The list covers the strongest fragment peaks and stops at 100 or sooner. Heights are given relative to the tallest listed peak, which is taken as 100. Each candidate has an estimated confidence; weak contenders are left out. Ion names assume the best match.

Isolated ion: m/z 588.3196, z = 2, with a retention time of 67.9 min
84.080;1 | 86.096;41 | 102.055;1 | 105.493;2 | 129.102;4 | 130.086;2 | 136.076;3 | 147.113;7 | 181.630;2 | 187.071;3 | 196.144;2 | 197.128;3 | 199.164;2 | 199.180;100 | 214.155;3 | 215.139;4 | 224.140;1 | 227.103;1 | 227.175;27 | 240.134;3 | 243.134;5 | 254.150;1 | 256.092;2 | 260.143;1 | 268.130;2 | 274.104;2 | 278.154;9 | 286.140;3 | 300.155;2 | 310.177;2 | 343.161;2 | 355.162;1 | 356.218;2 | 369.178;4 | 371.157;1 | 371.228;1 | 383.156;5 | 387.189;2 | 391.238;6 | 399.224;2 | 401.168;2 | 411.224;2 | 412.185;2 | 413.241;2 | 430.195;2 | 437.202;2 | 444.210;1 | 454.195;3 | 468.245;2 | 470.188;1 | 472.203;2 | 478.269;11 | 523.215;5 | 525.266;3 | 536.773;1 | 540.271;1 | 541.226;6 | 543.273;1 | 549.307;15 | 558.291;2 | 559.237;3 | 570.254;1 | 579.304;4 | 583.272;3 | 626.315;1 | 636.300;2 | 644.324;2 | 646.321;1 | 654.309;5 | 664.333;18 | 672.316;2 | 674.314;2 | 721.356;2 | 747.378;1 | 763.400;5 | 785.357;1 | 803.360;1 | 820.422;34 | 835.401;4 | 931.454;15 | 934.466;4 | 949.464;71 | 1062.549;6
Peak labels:
y1 147.113
y2 278.154
y3 391.238
y4 478.269
y5 549.307
y6 664.333
y7 763.400
y8 820.422
y9 949.464
y10 1062.549
b2 227.175
b3 356.218
b4 413.241
y1-18 129.102
y1-17 130.086
y2-18 260.143
y6-18 646.321
y9-18 931.454
a2 199.180
internal-EG 187.071
internal-IE-28 215.139
internal-IE 243.134
internal-DAS-18 256.092
internal-EGV-18 268.130
internal-DAS 274.104
internal-EGV 286.140
internal-IEG 300.155
internal-GVDA 343.161
internal-DASI 387.189
internal-IEGV 399.224
internal-EGVD 401.168
K-17 immonium 84.080
L/I immonium 86.096
E immonium 102.055
Candidates, best first:
1. LIEGVDASIMK - 99%
Share of listed intensity explained: 79% | Bonds covered: 10 of 10 | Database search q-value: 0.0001 | Order not shown by the fragments: none

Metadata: The sample originates from Arabidopsis thaliana. Recorded for this sample: genotype: DCS3 overexpression (HA tag); treatment: immunoprecipitation bait DCS3 (HA tag). Protein digestion was performed with trypsin. Tandem mass spectra were obtained on Orbitrap Fusion by means of HCD fragmentation.